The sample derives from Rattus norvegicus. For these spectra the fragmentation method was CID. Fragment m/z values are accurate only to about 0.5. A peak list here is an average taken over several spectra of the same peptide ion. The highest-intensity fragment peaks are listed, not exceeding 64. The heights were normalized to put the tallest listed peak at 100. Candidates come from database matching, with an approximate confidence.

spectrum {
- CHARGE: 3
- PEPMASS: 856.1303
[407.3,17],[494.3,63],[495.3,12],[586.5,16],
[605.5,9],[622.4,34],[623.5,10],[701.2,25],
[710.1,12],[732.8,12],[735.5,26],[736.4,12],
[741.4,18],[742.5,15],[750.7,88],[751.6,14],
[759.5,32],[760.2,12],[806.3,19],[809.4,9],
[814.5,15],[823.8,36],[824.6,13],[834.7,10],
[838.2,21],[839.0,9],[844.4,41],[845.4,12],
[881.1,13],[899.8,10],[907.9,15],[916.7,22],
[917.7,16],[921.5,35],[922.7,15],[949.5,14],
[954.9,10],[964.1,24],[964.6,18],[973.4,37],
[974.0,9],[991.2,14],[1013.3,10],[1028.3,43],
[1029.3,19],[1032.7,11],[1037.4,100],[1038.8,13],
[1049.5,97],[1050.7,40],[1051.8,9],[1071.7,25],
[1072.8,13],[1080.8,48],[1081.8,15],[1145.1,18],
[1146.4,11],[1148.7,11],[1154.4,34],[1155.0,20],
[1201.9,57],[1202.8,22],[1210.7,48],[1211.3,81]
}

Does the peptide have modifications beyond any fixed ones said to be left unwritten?
No.

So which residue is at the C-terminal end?
Residue: lysine (K).

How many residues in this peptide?
Its length is 24 residues.

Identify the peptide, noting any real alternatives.
KTATALFESPLSATVQDALQSFLK
Match probability: 99%
Runners-up: none in contention

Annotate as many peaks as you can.
y3 407.3
y4 494.3
y4 isotope 495.3
b6 586.5
y5 622.4
y5 isotope 623.5
b14 2+ 710.1
y6 735.5
y6 isotope 736.4
b15 2+ 759.5
y15 2+ 809.4
b16-H2O 2+ 814.5
b16 2+ 823.8
b17 2+ 881.1
b18 2+ 916.7
y8 921.5
b9 949.5
b19-H2O 2+ 964.1
b19 2+ 973.4
y18 2+ 991.2
b20 2+ 1037.4
y9 1049.5
y9 isotope 1050.7
b21-H2O 2+ 1071.7
b21 2+ 1080.8
b22-H2O 2+ 1145.1
y10 1148.7
b22 2+ 1154.4
b23 2+ 1210.7

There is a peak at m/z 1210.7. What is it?
The identity of the m/z 1210.7 peak is b23 2+: the first 23 residues (KTATALFESPLSATVQDALQSFL), charge 2+.

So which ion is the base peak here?
The peak at m/z 1037.4 is assigned to b20 2+, which represents the first 20 residues (KTATALFESPLSATVQDALQ), charge 2+.

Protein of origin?
Regulator of microtubule dynamics protein 3 (Rmdn3, Q66H15), residues 386 to 409.